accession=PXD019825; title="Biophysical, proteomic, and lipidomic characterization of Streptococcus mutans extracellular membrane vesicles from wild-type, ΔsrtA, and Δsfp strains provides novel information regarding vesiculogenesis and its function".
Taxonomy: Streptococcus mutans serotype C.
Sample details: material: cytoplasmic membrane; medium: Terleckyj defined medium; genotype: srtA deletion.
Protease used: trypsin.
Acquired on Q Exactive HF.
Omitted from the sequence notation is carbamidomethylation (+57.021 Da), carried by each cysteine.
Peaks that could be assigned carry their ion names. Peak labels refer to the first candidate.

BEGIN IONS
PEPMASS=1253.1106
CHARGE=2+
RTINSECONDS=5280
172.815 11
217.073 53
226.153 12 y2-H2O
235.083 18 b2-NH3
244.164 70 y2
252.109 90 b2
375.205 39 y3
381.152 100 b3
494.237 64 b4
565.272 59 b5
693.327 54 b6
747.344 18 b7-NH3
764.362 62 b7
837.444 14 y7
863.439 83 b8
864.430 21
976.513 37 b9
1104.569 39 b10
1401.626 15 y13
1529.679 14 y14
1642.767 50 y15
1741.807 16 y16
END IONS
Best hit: NHELAQAVIQMGSSSDYTVVMPK
Probability: 0.99
Chemical formula: C107H173N29O36S2 | Theoretical neutral mass: 2504.2039 Da | Explained intensity: 91% | Bond coverage: 12 of 22 | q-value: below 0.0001 | Protein: Maltose/maltodextrin ABC transporter, sugar-binding protein MalX (malX, Q8DT28) | Residues: 350-372 | Taxon: Streptococcus mutans | Neutral mass: 2504.207 Da